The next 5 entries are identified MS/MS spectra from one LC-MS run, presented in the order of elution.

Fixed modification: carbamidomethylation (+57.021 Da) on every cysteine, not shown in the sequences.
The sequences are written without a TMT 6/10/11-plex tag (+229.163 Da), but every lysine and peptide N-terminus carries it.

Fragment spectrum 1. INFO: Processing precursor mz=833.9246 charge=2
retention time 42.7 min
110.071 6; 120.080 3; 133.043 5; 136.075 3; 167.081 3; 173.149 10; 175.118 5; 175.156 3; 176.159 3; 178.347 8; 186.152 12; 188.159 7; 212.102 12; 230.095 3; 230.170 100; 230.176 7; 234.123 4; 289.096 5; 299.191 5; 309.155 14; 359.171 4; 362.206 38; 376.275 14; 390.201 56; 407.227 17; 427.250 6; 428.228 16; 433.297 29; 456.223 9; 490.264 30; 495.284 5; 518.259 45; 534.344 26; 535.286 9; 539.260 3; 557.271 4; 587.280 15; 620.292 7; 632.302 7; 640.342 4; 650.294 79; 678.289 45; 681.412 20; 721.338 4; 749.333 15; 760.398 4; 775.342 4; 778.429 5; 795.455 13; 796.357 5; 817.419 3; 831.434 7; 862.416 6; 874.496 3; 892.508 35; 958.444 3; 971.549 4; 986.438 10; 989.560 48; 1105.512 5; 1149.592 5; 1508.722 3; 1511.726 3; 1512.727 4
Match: CQCPPNFTGK 99%
Residues whose order the peaks leave open: none
Annotated peaks:
  120.08 immonium F
  133.04 immonium C(cam)
  212.10 internal PN
  230.17 whole tag
  289.10 internal QC
  309.16 internal PPN
  359.17 internal PNF
  362.21 a1
  376.28 y1
  390.20 b1
  433.30 y2
  456.22 internal PPNF
  490.26 a2
  495.28 y7 2+
  518.26 b2
  534.34 y3
  557.27 internal PPNFT
  650.29 a3
  678.29 b3
  681.41 y4
  775.34 b4
  778.43 y5-NH3
  795.46 y5
  874.50 y6-H2O
  892.51 y6
  958.44 a6
  971.55 y7-H2O
  986.44 b6
  989.56 y7
  1149.59 y8

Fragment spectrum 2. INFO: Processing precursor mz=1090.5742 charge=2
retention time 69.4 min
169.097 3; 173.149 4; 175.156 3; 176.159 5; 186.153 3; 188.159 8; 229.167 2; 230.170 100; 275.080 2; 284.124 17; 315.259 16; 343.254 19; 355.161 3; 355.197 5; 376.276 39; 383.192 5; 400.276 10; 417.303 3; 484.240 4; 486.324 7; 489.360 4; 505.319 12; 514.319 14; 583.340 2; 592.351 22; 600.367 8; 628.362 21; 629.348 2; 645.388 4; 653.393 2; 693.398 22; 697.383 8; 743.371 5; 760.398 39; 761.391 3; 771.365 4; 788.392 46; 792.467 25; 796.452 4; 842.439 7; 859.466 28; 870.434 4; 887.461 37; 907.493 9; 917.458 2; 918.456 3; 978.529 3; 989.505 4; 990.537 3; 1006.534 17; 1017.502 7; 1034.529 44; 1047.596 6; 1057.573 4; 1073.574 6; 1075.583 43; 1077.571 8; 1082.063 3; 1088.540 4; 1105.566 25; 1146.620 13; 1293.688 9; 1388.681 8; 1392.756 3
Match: LGNNCVFAPADVTSEK 99%
Residues whose order the peaks leave open: none
Annotated peaks:
  169.10 internal AP
  230.17 whole tag
  275.08 internal NC
  284.12 internal PAD
  315.26 a1
  343.25 b1
  355.16 internal APAD
  376.28 y1
  383.19 internal PADV
  400.28 b2
  484.24 internal PADVT
  486.32 a3
  505.32 y2
  514.32 b3
  592.35 y3
  600.37 a4
  628.36 b4
  693.40 y4
  760.40 a5
  771.37 b5-NH3
  788.39 b5
  792.47 y5
  859.47 a6
  870.43 b6-NH3
  887.46 b6
  907.49 y6
  978.53 y7
  1006.53 a7
  1017.50 b7-NH3
  1034.53 b7
  1057.57 y8-H2O
  1075.58 y8
  1077.57 a8
  1082.06 precursor-NH3 2+
  1088.54 b8-NH3
  1105.57 b8
  1146.62 y9
  1293.69 y10
  1388.68 b11
  1392.76 y11

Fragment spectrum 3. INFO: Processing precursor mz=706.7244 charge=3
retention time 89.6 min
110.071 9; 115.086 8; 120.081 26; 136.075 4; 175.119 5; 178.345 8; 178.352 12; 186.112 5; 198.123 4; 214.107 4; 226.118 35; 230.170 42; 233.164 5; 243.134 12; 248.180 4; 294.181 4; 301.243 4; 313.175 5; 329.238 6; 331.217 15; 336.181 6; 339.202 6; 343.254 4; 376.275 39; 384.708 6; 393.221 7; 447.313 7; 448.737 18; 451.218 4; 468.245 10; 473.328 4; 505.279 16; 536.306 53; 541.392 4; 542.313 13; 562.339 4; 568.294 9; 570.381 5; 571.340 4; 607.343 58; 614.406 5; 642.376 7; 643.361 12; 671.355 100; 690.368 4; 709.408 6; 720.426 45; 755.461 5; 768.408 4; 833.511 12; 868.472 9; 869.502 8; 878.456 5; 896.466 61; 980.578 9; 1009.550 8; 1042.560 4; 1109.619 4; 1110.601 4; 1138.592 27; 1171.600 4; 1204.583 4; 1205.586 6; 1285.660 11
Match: TPNEPQLEFILACK 99%
Residues whose order the peaks leave open: P2-N3
Annotated peaks:
  120.08 immonium F
  198.12 internal PQ-CO
  226.12 internal PQ
  230.17 whole tag
  243.13 internal LE
  331.22 b1
  339.20 internal PQL
  376.28 y1
  468.25 internal EPQL
  536.31 y2
  542.31 b3
  607.34 y3
  643.36 a4
  671.36 b4
  720.43 y4
  768.41 b5
  833.51 y5
  868.47 a6
  878.46 b6-H2O
  896.47 b6
  980.58 y6
  1009.55 b7
  1109.62 y7
  1110.60 a8
  1138.59 b8
  1285.66 b9

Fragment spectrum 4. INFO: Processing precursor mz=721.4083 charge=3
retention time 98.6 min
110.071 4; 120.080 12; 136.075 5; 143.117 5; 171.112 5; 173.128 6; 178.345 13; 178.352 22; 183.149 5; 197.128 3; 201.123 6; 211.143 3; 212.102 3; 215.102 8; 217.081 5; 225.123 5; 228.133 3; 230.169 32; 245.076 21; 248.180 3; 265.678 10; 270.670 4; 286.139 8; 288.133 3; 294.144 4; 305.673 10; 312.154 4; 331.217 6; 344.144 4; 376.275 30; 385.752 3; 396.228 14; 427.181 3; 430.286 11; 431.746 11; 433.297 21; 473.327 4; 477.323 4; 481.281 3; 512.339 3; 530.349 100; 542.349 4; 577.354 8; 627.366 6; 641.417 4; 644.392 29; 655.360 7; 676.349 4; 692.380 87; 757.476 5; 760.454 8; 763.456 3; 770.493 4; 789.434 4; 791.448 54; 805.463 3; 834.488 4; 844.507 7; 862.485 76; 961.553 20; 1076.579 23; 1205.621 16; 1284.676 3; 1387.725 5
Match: TVFDVAVDELSLNPGK 99%
Residues whose order the peaks leave open: none
Annotated peaks:
  120.08 immonium F
  143.12 internal VA-CO
  171.11 internal VA
  173.13 internal LS-CO
  201.12 internal LS
  212.10 internal NP
  215.10 internal DV
  217.08 internal DE-CO
  228.13 internal LN
  230.17 whole tag
  245.08 internal DE
  265.68 y3 2+
  286.14 internal DVA
  331.22 b1
  344.14 internal VDE
  376.28 y1
  430.29 b2
  433.30 y2
  512.34 y3-H2O
  530.35 y3
  577.35 b3
  627.37 y4-NH3
  644.39 y4
  692.38 b4
  757.48 y5
  763.46 a5
  791.45 b5
  834.49 a6
  844.51 y6
  862.49 b6
  961.55 b7
  1076.58 b8
  1205.62 b9
  1387.73 b11-H2O

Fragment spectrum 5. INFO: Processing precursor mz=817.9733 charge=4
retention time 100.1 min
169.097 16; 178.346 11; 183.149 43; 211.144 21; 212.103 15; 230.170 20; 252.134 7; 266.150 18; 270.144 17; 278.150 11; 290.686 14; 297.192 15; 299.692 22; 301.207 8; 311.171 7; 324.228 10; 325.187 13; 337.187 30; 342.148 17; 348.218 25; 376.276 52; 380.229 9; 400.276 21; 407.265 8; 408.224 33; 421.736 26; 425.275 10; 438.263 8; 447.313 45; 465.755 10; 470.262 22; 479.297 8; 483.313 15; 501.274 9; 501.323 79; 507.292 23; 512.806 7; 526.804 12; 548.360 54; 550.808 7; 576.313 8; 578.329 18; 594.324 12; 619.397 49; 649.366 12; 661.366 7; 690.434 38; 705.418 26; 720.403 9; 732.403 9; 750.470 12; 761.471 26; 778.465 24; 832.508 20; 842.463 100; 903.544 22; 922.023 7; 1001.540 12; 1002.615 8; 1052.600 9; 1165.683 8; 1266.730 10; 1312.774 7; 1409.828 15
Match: AVTPPM[Oxidation]PLLTPATPGGLPPAAAVAAAAATAK 99%
Residues whose order the peaks leave open: P4-M6, P7-L8, P11-L17, P19-A22
Annotated peaks:
  169.10 internal PA
  183.15 internal PL-CO
  211.14 internal PL
  212.10 internal PGG
  230.17 whole tag
  252.13 internal TPA-H2O
  266.15 internal PPA
  270.14 internal TPA
  301.21 b1
  311.17 internal PAAA
  324.23 internal PLL
  325.19 internal PGGL
  337.19 internal PPAA
  342.15 internal PPM[Oxidation]
  376.28 y1
  400.28 b2
  408.22 internal PPAAA
  425.28 internal PLLT
  447.31 y2
  483.31 b3-H2O
  501.32 b3
  507.29 internal PPAAAV
  548.36 y3
  619.40 y4
  690.43 y5
  705.42 y14 2+
  761.47 y6
  778.47 b6-CH4SO
  832.51 y7
  842.46 b6
  903.54 y8
  1002.62 y9
  1052.60 b8
  1165.68 b9
  1266.73 b10
  1312.77 y13
  1409.83 y14

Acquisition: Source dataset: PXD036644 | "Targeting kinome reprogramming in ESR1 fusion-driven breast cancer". Organisms in this study: Homo sapiens and Mus musculus. Recorded for this sample: material: patient-derived xenograft tumor; clinical group: ER-positive breast cancer; fraction: 05. The sample was digested using trypsin. The spectra come from LTQ Orbitrap, and fragmentation was by HCD.